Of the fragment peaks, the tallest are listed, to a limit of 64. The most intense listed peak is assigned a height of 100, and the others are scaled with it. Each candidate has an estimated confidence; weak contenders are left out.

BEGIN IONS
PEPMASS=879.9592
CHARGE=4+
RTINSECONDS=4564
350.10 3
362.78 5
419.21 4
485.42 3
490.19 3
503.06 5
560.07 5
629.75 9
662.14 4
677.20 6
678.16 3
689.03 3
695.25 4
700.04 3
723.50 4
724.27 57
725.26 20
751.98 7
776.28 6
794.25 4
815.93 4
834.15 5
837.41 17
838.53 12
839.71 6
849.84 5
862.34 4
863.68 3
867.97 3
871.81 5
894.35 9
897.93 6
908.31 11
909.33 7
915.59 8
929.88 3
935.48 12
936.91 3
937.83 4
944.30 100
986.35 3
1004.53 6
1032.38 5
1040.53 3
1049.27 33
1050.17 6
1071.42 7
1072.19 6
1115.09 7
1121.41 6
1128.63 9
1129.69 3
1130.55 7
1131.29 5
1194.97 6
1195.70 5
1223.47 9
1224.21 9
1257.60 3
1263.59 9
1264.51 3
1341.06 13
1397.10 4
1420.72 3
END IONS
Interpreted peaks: [(490.19, "y4"), (724.27, "y6 +PH"), (837.41, "y7 +L"), (908.31, "y8 +A"), (1071.42, "y9 +Y"), (1128.63, "y10 +G"), (1257.60, "y11 +E"), (629.75, "y11(2+)"), (815.93, "y14(2+) +PIY"), (1004.53, "b7"), (1263.59, "b10 +SGD"), (894.35, "b15(2+)"), (944.30, "b16(2+) +V"), (1194.97, "b20(2+)"), (1223.47, "b21(2+) +G"), (1341.06, "b23(2+) +YA"), (1397.10, "b24(2+) +L"), (935.48, "b16-NH3(2+) or b16-H2O(2+)"), (1049.27, "b18(2+) or y18(2+)"), (725.26, "y6 13C"), (909.33, "y8 13C"), (1129.69, "y10 13C"), (1264.51, "b10 13C")]
Top candidate: [+304.2071]-TTGIVLDSGDGVTH[+15.9949]NVPIYEGYALPHAIMR
Estimated probability: 65%
Neutral mass: 3515.808 Da

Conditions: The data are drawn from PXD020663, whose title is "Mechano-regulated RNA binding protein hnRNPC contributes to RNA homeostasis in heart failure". The sample derives from Homo sapiens. Cleavage enzyme: trypsin. Acquired on Orbitrap Fusion Lumos with CID. Expect fragment mass errors of up to 0.5 m/z.